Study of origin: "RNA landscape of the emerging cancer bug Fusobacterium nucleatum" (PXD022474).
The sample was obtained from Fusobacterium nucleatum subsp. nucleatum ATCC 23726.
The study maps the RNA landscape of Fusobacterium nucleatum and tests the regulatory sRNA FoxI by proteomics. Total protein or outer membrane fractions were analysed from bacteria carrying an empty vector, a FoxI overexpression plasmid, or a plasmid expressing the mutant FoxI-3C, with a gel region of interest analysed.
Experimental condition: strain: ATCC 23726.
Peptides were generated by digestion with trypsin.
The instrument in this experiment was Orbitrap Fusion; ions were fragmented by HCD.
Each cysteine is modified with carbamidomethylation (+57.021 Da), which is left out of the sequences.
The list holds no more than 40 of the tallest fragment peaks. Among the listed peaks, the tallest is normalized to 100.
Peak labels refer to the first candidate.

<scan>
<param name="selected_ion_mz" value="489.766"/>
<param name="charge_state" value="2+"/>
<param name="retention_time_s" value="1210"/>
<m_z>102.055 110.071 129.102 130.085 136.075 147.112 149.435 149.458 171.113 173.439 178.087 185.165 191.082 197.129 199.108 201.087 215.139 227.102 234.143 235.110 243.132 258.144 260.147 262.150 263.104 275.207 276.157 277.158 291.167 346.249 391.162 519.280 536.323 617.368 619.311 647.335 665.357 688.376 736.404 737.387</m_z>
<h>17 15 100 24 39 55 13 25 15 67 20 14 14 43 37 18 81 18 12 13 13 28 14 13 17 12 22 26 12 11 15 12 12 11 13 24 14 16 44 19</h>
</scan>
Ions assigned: 102.055 -> a1, 129.102 -> y1-H2O, 130.085 -> y1-NH3, 147.112 -> y1, 215.139 -> a2, 243.132 -> b2, 260.147 -> y4-NH3²⁺, 275.207 -> y2, 346.249 -> y3, 391.162 -> internal AEW(kyn), 536.323 -> y4, 665.357 -> y5, 736.404 -> y6
Candidate sequences: {"EIAEW(kyn)AKK": "fairly high"}
Elemental formula: C44H71N11O14; Theoretical neutral mass: 977.5182 Da; Observed mass: 977.517 Da; Order not shown by the fragments: E1-I2